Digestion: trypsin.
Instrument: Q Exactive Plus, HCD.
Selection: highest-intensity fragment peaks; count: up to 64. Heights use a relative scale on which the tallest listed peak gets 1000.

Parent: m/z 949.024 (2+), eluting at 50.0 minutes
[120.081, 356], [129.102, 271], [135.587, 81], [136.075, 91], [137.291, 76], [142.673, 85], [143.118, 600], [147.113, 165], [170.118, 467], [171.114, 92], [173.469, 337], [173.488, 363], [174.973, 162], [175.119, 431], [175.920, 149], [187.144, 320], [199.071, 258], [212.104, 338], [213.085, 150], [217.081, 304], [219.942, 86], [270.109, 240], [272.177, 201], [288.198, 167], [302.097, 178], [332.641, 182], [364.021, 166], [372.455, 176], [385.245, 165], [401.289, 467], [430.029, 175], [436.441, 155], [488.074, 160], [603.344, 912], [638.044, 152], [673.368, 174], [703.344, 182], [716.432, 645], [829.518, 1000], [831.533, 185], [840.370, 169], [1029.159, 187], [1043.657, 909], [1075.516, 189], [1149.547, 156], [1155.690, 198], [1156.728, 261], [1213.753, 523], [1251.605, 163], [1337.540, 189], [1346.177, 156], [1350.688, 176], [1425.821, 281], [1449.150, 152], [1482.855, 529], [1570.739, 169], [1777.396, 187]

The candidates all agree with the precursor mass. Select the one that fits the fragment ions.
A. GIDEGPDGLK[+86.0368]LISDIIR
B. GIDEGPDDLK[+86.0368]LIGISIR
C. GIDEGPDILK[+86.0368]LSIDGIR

Pick A, GIDEGPDGLK[+86.0368]LISDIIR. b and y ions matched to peaks: 12 for A, 6 for B and 6 for C.

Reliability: 90%
Annotated peaks: [(143.118, "a2"), (171.114, "b2"), (175.119, "y1"), (270.109, "internal GPD"), (288.198, "y2"), (302.097, "internal DEG"), (385.245, "internal GLK[+86.0368]"), (401.289, "y3"), (603.344, "y5"), (716.432, "y6"), (829.518, "y7"), (1043.657, "y8"), (1156.728, "y9"), (1213.753, "y10"), (1425.821, "y12"), (1482.855, "y13")]